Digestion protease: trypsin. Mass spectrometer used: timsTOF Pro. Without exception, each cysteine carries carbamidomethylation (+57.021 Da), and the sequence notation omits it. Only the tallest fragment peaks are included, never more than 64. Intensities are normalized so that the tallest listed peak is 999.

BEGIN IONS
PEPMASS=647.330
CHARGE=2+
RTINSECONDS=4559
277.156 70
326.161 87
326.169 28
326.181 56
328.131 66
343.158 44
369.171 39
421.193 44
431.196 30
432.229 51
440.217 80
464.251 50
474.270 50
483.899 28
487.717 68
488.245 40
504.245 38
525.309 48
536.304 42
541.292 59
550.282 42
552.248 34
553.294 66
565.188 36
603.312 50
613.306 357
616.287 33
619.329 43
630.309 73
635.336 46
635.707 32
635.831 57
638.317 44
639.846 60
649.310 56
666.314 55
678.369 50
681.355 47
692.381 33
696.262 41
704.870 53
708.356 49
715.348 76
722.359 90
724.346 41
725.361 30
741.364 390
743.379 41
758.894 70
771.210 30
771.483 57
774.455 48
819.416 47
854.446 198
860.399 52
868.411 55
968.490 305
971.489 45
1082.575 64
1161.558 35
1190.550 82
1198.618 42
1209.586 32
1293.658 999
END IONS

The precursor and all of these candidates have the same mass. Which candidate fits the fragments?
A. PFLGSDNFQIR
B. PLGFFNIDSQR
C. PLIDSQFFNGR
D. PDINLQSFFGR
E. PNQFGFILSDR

D

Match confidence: 99%
Peak labels: 326.169: b3, 343.158: int. DIN, 440.217: b4, 541.292: y9++, 553.294: b5, 613.306: y5, 638.317: precursor-H2O++, 681.355: b6, 724.346: y6-NH3, 741.364: y6, 854.446: y7, 968.490: y8, 1293.658: precursor